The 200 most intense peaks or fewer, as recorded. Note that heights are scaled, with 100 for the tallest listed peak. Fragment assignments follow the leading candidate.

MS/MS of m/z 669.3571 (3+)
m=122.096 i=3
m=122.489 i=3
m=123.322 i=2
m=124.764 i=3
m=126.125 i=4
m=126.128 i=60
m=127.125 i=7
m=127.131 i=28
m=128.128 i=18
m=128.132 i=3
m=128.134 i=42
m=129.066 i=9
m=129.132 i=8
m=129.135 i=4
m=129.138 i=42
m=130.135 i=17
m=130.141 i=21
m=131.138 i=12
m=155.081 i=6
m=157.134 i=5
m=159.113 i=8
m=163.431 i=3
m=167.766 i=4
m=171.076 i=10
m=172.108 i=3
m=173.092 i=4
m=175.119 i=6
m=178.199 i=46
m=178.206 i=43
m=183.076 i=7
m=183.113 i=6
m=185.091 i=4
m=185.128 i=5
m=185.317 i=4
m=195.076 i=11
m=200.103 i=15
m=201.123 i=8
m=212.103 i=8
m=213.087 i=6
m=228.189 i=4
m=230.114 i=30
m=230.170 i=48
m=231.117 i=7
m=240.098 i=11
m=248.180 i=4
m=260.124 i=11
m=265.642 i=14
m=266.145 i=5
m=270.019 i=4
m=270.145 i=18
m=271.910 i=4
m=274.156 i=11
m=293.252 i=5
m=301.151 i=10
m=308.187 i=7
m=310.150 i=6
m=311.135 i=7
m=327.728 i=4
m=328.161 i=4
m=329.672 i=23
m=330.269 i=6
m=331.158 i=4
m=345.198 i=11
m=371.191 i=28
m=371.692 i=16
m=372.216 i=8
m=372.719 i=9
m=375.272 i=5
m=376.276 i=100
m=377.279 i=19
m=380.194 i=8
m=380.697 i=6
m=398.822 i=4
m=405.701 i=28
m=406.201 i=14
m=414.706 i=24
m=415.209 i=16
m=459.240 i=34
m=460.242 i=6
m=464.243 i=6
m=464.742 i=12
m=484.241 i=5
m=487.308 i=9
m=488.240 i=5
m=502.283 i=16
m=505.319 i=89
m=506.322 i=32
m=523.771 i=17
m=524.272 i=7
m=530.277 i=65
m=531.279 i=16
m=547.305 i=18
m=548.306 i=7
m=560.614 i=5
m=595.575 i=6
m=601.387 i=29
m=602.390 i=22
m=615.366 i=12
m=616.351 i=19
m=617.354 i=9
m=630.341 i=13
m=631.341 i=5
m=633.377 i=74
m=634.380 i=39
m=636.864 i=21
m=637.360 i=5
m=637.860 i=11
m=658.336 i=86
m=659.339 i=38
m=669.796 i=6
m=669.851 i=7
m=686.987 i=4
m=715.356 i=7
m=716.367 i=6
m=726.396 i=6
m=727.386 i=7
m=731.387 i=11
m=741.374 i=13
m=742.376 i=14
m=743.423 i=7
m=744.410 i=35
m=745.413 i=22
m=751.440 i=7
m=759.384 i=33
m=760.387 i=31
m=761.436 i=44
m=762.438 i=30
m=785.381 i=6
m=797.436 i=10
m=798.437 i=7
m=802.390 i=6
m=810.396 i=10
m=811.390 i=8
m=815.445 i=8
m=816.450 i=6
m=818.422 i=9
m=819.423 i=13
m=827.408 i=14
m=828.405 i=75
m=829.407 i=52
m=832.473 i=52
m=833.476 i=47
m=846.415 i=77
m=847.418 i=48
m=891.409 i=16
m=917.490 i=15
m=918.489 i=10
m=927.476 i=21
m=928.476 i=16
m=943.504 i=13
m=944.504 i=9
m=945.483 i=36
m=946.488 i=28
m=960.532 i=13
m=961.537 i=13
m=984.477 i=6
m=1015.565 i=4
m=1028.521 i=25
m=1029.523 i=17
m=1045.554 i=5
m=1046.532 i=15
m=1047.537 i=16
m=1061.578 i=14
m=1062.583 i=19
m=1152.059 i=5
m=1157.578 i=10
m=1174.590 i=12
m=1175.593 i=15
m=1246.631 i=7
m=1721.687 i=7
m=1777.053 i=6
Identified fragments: reporter ion = 126.125, reporter ion = 126.128, reporter ion = 127.125, reporter ion = 127.131, reporter ion = 128.128, reporter ion = 128.132, reporter ion = 128.134, reporter ion = 129.132, reporter ion = 129.135, reporter ion = 129.138, reporter ion = 130.135, reporter ion = 130.141, reporter ion = 131.138, internal AQ-CO = 172.108, internal VT-H2O = 183.113, internal AQ = 200.103, internal VT = 201.123, internal QT-H2O = 212.103, internal QT = 230.114, cleaved tag = 230.170, internal QT iso1 = 231.117, internal AQT = 301.151, y3-H2O(2+) = 308.187, internal QAQ = 328.161, b1 = 345.198, y4-H2O(2+) = 372.216, y1 = 376.276, y1 iso1 = 377.279, b2 = 459.240, b2 iso1 = 460.242, y2-H2O = 487.308, a3 = 502.283, y2 = 505.319, y2 iso1 = 506.322, b3 = 530.277, b3 iso1 = 531.279, y3-H2O = 615.366, y3-NH3 = 616.351, y3-NH3 iso1 = 617.354, a4 = 630.341, a4 iso1 = 631.341, y3 = 633.377, y3 iso1 = 634.380, b4 = 658.336, b4 iso1 = 659.339, a5 = 731.387, b5-H2O = 741.374, y4-H2O = 743.423, y4-NH3 = 744.410, y4-NH3 iso1 = 745.413, b5 = 759.384, b5 iso1 = 760.387, y4 = 761.436, y4 iso1 = 762.438, y5-NH3 = 815.445, y5-NH3 iso1 = 816.450, a6 = 818.422, b6-H2O = 828.405, b6-H2O iso1 = 829.407, y5 = 832.473, y5 iso1 = 833.476, b6 = 846.415, b6 iso1 = 847.418, a7 = 917.490, a7 iso1 = 918.489, b7-H2O = 927.476, b7-H2O iso1 = 928.476, y6-NH3 = 943.504, y6-NH3 iso1 = 944.504, b7 = 945.483, b7 iso1 = 946.488, y6 = 960.532, y6 iso1 = 961.537, b8-H2O = 1028.521, b8-H2O iso1 = 1029.523, b8 = 1046.532, b8 iso1 = 1047.537, y7 = 1061.578, y7 iso1 = 1062.583, b9 = 1174.590, b9 iso1 = 1175.593
Interpretation: (tmt)-DNAQTSVTQAQQEK(tmt)
Probability: 0.99
Modified residues: a TMT 6/10/11-plex tag on the N-terminus and a TMT 6/10/11-plex tag on K14; Calculated monoisotopic mass: 2005.0482 Da; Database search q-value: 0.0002; Protein match: Nuclear mitotic apparatus protein 1 (Numa1, E9Q7G0); Measured neutral mass: 2005.049 Da

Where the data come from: The sample comes from Mus musculus. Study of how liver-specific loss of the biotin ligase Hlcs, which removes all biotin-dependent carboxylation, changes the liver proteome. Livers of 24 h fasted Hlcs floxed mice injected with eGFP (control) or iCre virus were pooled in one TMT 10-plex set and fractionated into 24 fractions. Conditions of this sample: run type: fraction series; material: liver; genotype: Hlcs floxed; time: 24 h fasted; tmt mix: eGFP-injected control and iCre-injected Hlcs liver knockout; fraction: 24. Proteins were proteolysed with trypsin. The spectra come from Orbitrap Fusion Lumos, and fragmentation was by HCD.